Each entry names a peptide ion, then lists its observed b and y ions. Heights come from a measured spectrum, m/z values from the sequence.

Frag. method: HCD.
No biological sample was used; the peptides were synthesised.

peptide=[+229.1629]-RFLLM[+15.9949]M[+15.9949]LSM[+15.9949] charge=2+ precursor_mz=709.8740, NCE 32
	253.085 | 100 [y2]
	627.351 | 94 [b8²⁺]
	166.053 | 82 [y1]
	583.835 | 73 [b7²⁺]
	527.293 | 68 [b6²⁺]
	759.508 | 40 [b4]
	453.775 | 39 [b5²⁺]
	386.271 | 23 [b1]
	906.543 | 21 [b5]
	366.169 | 13 [y3]
	380.258 | 11 [b4²⁺]
	1166.663 | 11 [b7]
	533.340 | 10 [b2]
	1053.579 | 10 [b6]
	513.205 | 8 [y4]
	660.240 | 5 [y5]

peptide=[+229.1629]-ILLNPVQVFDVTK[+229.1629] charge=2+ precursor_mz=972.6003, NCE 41
	343.254 | 100 [b1]
	456.338 | 91 [b2]
	683.465 | 43 [b4]
	569.422 | 40 [b3]
	576.392 | 31 [y3]
	477.323 | 30 [y2]
	376.276 | 29 [y1]
	838.487 | 13 [y5]
	691.419 | 11 [y4]
	937.556 | 7 [y6]
	1261.735 | 7 [y9]
	879.586 | 5 [b6]
	1065.614 | 5 [y7]
	780.518 | 4 [b5]
	1007.645 | 4 [b7]
	1375.778 | 2 [y10]
	1106.714 | 1 [b8]
	1164.683 | 1 [y8]
	1368.809 | 1 [b10]

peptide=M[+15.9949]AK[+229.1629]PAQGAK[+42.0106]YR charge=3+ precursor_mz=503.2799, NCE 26
	466.751 | 100 [y8²⁺]
	288.672 | 92 [b3²⁺]
	576.338 | 83 [b3]
	932.495 | 63 [y8]
	636.346 | 50 [y5]
	219.080 | 39 [b2]
	764.405 | 27 [y6]
	436.747 | 26 [b6²⁺]
	372.717 | 24 [b5²⁺]
	175.119 | 21 [y1]
	645.380 | 20 [y9²⁺]
	835.442 | 13 [y7]
	382.706 | 8 [y6²⁺]
	338.182 | 6 [y2]
	500.776 | 6 [b8²⁺]
	579.325 | 6 [y4]
	508.288 | 5 [y3]

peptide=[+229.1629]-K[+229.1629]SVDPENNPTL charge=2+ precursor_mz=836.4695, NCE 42
	888.555 | 100 [b4]
	614.851 | 40 [b7²⁺]
	330.202 | 37 [y3]
	557.829 | 34 [b6²⁺]
	233.150 | 31 [y2]
	587.428 | 31 [b1]
	671.872 | 23 [b8²⁺]
	674.460 | 20 [b2]
	773.529 | 11 [b3]
	493.308 | 9 [b5²⁺]
	1114.651 | 6 [b6]
	1228.694 | 6 [b7]
	1342.737 | 6 [b8]

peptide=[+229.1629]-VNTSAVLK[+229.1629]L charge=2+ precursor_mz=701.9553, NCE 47
	329.239 | 100 [b1]
	702.398 | 85 [b5]
	631.361 | 81 [b4]
	443.282 | 64 [b2]
	489.360 | 62 [y2]
	801.467 | 38 [b6]
	544.329 | 34 [b3]
	602.444 | 32 [y3]
	701.512 | 11 [y4]
	914.551 | 9 [b7]
	859.581 | 7 [y6]
	772.549 | 6 [y5]
	1074.672 | 2 [y8]

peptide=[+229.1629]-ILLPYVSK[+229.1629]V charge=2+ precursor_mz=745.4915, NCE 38
	456.338 | 100 [b2]
	921.561 | 81 [y6]
	569.422 | 73 [b3]
	343.254 | 65 [b1]
	562.376 | 26 [y3]
	1034.645 | 16 [y7]
	661.445 | 13 [y4]
	1147.729 | 13 [y8]
	475.344 | 11 [y2]
	824.508 | 6 [y5]
	829.539 | 6 [b5]
	686.952 | 5 [b8²⁺]
	928.607 | 5 [b6]
	461.284 | 2 [y6²⁺]
	1015.639 | 2 [b7]
	666.475 | 1 [b4]

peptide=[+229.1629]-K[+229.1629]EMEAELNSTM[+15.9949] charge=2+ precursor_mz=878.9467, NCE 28
	702.384 | 100 [b8²⁺]
	745.900 | 71 [b9²⁺]
	645.362 | 62 [b7²⁺]
	588.820 | 58 [b6²⁺]
	796.424 | 52 [b10²⁺]
	267.101 | 48 [y2]
	166.053 | 43 [y1]
	1176.633 | 23 [b6]
	354.133 | 21 [y3]
	1289.718 | 18 [b7]
	1403.760 | 17 [b8]
	468.176 | 14 [y4]
	976.554 | 12 [b4]
	524.299 | 11 [b5²⁺]
	581.260 | 8 [y5]
	1047.591 | 8 [b5]
	587.428 | 7 [b1]
	716.471 | 7 [b2]
	1490.792 | 7 [b9]
	710.303 | 1 [y6]
	781.340 | 1 [y7]
	1591.840 | 1 [b10]

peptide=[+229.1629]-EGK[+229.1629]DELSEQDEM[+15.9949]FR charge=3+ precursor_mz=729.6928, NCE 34
	444.763 | 100 [b4²⁺]
	795.407 | 85 [b10²⁺]
	509.284 | 46 [b5²⁺]
	565.827 | 31 [b6²⁺]
	673.864 | 31 [b8²⁺]
	859.928 | 31 [b11²⁺]
	175.119 | 23 [y1]
	359.213 | 15 [b1]
	598.265 | 15 [y4]
	609.343 | 15 [b7²⁺]
	737.893 | 15 [b9²⁺]
	322.187 | 8 [y2]

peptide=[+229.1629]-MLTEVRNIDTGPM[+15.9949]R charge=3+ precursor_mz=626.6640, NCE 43
	175.119 | 100 [y1]
	651.358 | 87 [b9²⁺]
	704.385 | 84 [b4]
	361.211 | 52 [b1]
	730.392 | 47 [b11²⁺]
	575.342 | 44 [b3]
	474.295 | 40 [b2]
	480.281 | 26 [b6²⁺]
	537.302 | 21 [b7²⁺]
	803.453 | 19 [b5]
	593.844 | 16 [b8²⁺]
	577.276 | 10 [y5]
	701.882 | 10 [b10²⁺]
	778.919 | 8 [b12²⁺]
	476.229 | 3 [y4]
	1073.598 | 3 [b7]

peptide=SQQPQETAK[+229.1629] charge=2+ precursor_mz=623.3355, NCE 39
	902.514 | 100 [y6]
	216.098 | 69 [b2]
	548.361 | 51 [y3]
	447.313 | 48 [y2]
	376.276 | 44 [y1]
	677.403 | 42 [y4]
	451.761 | 30 [y6²⁺]
	805.462 | 18 [y5]
	344.156 | 17 [b3]

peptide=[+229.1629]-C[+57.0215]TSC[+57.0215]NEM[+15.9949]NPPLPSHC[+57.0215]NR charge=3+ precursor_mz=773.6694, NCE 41
	770.336 | 100 [y6]
	980.473 | 63 [y8]
	981.397 | 52 [b6]
	852.354 | 46 [b5]
	1077.526 | 45 [y9]
	578.281 | 37 [b3]
	738.311 | 32 [b4]
	385.672 | 22 [y6²⁺]
	390.201 | 22 [b1]
	449.193 | 20 [y3]
	175.119 | 18 [y1]
	491.249 | 17 [b2]
	673.283 | 16 [y5]
	883.420 | 12 [y7]
	539.267 | 11 [y9²⁺]
	586.251 | 11 [y4]
	289.162 | 6 [y2]
	1128.432 | 6 [b7]
	1191.569 | 6 [y10]
	1242.475 | 6 [b8]
	225.100 | 4 [y3²⁺]
	293.629 | 4 [y4²⁺]
	337.145 | 4 [y5²⁺]

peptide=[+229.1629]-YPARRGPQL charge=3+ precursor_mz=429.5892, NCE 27
	393.234 | 100 [b1]
	514.304 | 71 [b7²⁺]
	132.102 | 46 [y1]
	357.213 | 26 [y3]
	437.266 | 26 [b5²⁺]
	465.777 | 20 [b6²⁺]
	359.216 | 17 [b4²⁺]
	447.767 | 17 [y8²⁺]
	561.323 | 6 [b3]
	578.333 | 6 [b8²⁺]
	260.160 | 3 [y2]
	399.241 | 3 [y7²⁺]

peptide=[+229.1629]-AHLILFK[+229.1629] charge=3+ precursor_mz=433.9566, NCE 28
	438.266 | 100 [b2]
	523.344 | 100 [y2]
	276.179 | 97 [b3²⁺]
	318.718 | 83 [y3²⁺]
	636.428 | 75 [y3]
	551.350 | 72 [b3]
	332.721 | 66 [b4²⁺]
	376.276 | 54 [y1]
	219.637 | 19 [b2²⁺]
	389.263 | 16 [b5²⁺]
	664.434 | 14 [b4]
	749.512 | 9 [y4]
	301.207 | 7 [b1]
	777.518 | 2 [b5]